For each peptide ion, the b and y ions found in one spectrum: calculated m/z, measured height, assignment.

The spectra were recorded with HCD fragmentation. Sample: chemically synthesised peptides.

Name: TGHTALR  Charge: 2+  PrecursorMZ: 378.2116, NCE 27
159.076 60 b2
175.119 170 y1
288.203 50 y2
296.135 190 b3
299.177 899 y5++
327.688 310 y6++
359.240 280 y3
397.183 20 b4
460.288 999 y4
468.220 20 b5
597.347 160 y5
654.368 70 y6

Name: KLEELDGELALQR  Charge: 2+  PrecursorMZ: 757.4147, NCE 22
175.119 200 y1
242.186 210 b2
303.178 150 y2
371.229 190 b3
416.262 190 y3
487.299 250 y4
500.271 200 b4
600.383 190 y5
613.356 370 b5
636.825 70 y11++
693.367 270 y12++
728.383 879 b6
786.447 999 y7
901.474 549 y8
914.447 190 b8
1014.558 400 y9
1027.531 160 b9
1098.568 120 b10
1143.600 310 y10
1211.652 120 b11
1272.643 559 y11
1339.710 110 b12
1385.727 380 y12

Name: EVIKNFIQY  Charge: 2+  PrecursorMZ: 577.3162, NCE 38
182.081 999 y1
229.118 480 b2
310.140 210 y2
342.202 80 b3
470.297 60 b4
584.340 150 b5
731.409 470 b6
812.430 60 y6
844.493 80 b7
925.514 70 y7

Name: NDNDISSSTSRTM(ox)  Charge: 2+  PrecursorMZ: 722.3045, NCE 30
230.077 250 b2
344.120 60 b3
459.147 529 b4
510.234 70 y4
611.282 180 y5
698.314 240 y6
785.346 350 y7
872.378 999 y8
985.462 180 y9
1100.489 110 y10
1214.532 90 y11

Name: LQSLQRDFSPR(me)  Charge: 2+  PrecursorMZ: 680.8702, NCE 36
189.135 559 y1
242.150 470 b2
286.187 260 y2
329.182 280 b3
373.219 150 y3
460.241 60 y7++
520.288 999 y4
560.299 150 y9++
624.328 60 y10++
635.315 290 y5
726.426 50 b6
841.453 819 b7
988.521 50 b8
1075.553 480 b9
1172.606 50 b10

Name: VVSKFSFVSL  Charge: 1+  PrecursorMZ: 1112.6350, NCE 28
199.144 50 b2
286.176 40 b3
414.271 160 b4
561.340 410 b5
648.372 280 b6
699.371 30 y6
795.440 490 b7
827.466 150 y7
894.508 999 b8
914.498 230 y8
981.540 340 b9

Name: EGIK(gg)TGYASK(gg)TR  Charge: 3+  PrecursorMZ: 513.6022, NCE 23
175.119 40 y1
187.071 40 b2
259.656 40 y3++
276.167 230 y2
300.155 20 b3
303.172 280 y4++
338.690 400 y5++
420.222 160 y6++
432.217 40 b7++
448.733 110 y7++
467.735 70 b8++
499.257 210 y8++
511.251 20 b9++
518.305 260 y3
542.293 20 b4
605.337 999 y4
620.326 270 y9++
632.320 40 b10++
643.341 30 b5
676.374 679 y5
676.868 90 y10++
700.362 50 b6
705.378 60 y11++
839.437 80 y6
863.426 100 b7
896.458 50 y7
934.463 50 b8
997.506 10 y8

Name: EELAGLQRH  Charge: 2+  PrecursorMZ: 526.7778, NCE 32
156.077 180 y1
259.092 619 b2
277.164 20 y4++
305.675 140 y5++
312.178 80 y2
341.193 270 y6++
372.177 120 b3
397.735 210 y7++
440.236 270 y3
443.214 10 b4
462.257 40 y8++
500.235 20 b5
553.320 120 y4
610.342 999 y5
681.379 959 y6
794.463 440 y7
897.479 70 b8
923.506 20 y8